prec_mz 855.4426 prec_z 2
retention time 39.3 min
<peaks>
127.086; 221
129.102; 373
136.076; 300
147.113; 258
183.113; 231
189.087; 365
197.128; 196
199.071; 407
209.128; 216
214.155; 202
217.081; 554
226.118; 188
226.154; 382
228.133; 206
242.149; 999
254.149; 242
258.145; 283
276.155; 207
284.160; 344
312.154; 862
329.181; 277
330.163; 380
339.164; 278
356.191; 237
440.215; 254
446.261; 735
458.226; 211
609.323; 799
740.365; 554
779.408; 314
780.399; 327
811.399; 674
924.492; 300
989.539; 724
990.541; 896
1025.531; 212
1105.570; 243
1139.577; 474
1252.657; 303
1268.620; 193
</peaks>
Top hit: DTIQLNTLAMYGLEK
Confidence in the match: high
Next best: n/a
Chemical formula: C75H124N18O25S; Calculated mass: 1708.8706 Da; Explained intensity: 68%; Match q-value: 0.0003; Source protein: Phospholipid:diacylglycerol acyltransferase (LRO1, P40345); Location: 383-397; Neutral mass: 1708.871 Da; Order taken from the database: D1-T2, G12-L13
What each peak is:
242.149  internal IQ
312.154  b3-H2O
609.323  y5
446.261  y4
811.399  y7
217.081  b2
740.365  y6
1139.577  y10
199.071  b2-H2O
330.163  b3
129.102  y1-H2O
189.087  a2
1252.657  y11
924.492  y8
136.076  immonium Y
258.145  y2-H2O
329.181  internal LNT
147.113  y1
440.215  b4-H2O
356.191  internal QLN
1025.531  y9
458.226  b4
276.155  y2
228.133  internal LN
214.155  internal IQ-CO

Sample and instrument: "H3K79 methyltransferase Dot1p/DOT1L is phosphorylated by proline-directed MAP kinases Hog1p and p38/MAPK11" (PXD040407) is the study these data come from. Sample species: Saccharomyces cerevisiae. Sample details: material: purified Dot1p protein (gel band). The proteins were cleaved with trypsin. Spectra from Q Exactive HF.